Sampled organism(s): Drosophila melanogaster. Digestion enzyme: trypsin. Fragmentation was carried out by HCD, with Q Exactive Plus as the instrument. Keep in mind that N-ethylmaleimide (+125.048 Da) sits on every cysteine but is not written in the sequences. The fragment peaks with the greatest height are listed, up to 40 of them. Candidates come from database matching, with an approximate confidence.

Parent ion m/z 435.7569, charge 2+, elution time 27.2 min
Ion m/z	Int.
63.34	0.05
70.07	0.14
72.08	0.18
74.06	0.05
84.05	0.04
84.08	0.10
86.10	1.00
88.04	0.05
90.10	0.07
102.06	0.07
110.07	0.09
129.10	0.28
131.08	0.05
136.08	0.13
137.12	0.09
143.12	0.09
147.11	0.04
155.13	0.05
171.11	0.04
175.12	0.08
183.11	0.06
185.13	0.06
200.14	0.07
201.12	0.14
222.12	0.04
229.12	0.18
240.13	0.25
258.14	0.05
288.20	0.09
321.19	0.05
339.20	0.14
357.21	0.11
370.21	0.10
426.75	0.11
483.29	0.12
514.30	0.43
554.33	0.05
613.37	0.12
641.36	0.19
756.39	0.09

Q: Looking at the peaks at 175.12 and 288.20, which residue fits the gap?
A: Observed difference: 113.08. Matching residue: leucine or isoleucine (L/I). Residue mass: 113.08.

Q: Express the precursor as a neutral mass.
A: 869.499 Da, i.e. (m/z − 1.00728) × 2.

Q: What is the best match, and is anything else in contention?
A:
  EKVPEIR (90%)

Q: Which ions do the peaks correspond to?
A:
  86.10 immonium L/I
  514.30 y4
  240.13 b2-H2O
  72.08 immonium V
  70.07 immonium P
  339.20 b3-H2O
  613.37 y5
  357.21 b3
  426.75 parent-H2O^2
  84.08 immonium K-NH3
  288.20 y2
  175.12 y1
  102.06 a1
  258.14 b2
  84.05 immonium E-H2O

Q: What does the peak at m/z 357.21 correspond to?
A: The peak at m/z 357.21 is b3: the first 3 residues (EKV), charge 1+.

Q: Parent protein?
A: GH12023p (Dmel\CG10286, Q9VI15), residues 65 to 71.

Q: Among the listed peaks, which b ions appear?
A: b2 and b3.